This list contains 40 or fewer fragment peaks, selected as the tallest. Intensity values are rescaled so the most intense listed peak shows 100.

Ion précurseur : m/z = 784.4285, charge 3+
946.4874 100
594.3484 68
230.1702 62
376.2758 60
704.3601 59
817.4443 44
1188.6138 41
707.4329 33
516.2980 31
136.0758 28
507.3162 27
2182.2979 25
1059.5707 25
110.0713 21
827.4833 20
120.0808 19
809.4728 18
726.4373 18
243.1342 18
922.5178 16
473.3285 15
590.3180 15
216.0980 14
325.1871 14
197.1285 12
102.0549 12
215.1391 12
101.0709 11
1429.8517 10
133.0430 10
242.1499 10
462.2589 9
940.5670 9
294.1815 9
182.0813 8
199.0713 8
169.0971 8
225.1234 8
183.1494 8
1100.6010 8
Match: (tmt)-TMQNLEIELQSQLSMK(tmt)
Certainty: near certain, 99%
Modified residues: a TMT 6/10/11-plex tag on the N-terminus and a TMT 6/10/11-plex tag on K16; Chemical formula: C95[13C]8H177N23[15N]2O32S2; Monoisotopic mass: 2350.2642 Da; Matched intensity: 68%; Cleavages seen: 12 of 15; Protein match: Keratin, type I cytoskeletal 14 (KRT14, P02533); Residues: 337-352; Species: Homo sapiens
Labelled peaks:
376.2758 → y1+
507.3162 → y2+
594.3484 → y3+
707.4329 → y4+
922.5178 → y6+
462.2589 → b2+
590.3180 → b3+
704.3601 → b4+
817.4443 → b5+
946.4874 → b6+
1059.5707 → b7+
1188.6138 → b8+
215.1391 → internal-LE-CO
216.0980 → internal-QS
225.1234 → internal-LE-H2O
242.1499 → internal-LQ
243.1342 → internal-LE
101.0709 → imm Q
102.0549 → imm E
230.1702 → tag ion

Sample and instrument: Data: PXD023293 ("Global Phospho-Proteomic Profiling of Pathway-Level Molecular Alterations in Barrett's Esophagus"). The sample was obtained from Homo sapiens. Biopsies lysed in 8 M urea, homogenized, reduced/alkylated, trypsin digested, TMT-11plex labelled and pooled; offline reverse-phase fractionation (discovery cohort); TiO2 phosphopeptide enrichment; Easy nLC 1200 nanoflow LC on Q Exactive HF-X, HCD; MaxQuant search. Sample details: material: esophageal biopsy; multiplexed: Barrett's esophagus, paired adjacent normal and non-Barrett's control biopsies. The digestion used trypsin. Instrument | Q Exactive HF-X. The peak lists were processed by MaxQuant, which moves fragments of known charge to their 1+ m/z.